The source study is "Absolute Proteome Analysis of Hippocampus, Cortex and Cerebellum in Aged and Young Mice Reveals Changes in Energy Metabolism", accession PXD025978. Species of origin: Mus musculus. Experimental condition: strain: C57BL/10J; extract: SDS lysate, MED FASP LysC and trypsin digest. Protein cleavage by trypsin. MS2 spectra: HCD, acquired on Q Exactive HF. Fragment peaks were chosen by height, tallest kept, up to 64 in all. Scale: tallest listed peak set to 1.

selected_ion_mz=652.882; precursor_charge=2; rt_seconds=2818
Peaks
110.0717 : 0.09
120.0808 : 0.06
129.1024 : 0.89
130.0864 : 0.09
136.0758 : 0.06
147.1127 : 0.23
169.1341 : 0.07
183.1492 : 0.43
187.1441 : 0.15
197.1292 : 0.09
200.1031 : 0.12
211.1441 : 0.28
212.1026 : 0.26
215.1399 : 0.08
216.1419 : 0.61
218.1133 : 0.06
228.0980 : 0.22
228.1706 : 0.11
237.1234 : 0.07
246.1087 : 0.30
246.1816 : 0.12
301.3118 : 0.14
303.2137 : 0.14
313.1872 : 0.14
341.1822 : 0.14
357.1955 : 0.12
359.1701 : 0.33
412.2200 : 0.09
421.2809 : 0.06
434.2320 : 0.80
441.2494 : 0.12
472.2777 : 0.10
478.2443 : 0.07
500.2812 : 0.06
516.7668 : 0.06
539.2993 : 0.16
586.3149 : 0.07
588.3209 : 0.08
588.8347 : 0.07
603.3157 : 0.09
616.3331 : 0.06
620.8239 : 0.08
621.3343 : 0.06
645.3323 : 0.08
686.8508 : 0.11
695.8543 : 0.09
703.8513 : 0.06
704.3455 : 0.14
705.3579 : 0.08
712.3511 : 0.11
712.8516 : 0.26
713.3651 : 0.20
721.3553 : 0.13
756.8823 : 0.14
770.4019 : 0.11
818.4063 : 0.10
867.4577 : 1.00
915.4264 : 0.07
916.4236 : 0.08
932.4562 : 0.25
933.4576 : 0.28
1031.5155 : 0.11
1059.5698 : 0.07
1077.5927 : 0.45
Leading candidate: KVPLPGPGSPEVK
Assignment confidence: near certain
Competing matches: none found
Calculated monoisotopic mass: 1303.7500 Da; Matched intensity: 43%; Precursor neutral mass: 1303.749 Da
Fragment matches: 129.1024 -> y1-H2O | 130.0864 -> y1-NH3 | 147.1127 -> y1 | 211.1441 -> b2-NH3 | 212.1026 -> int(GPG) | 228.1706 -> b2 | 246.1816 -> y2 | 357.1955 -> y7(2+) | 421.2809 -> b4-NH3 | 434.2320 -> y9(2+) | 472.2777 -> y4 | 539.2993 -> y11(2+) | 588.8347 -> y12(2+) | 616.3331 -> y6 | 770.4019 -> y8 | 867.4577 -> y9 | 1077.5927 -> y11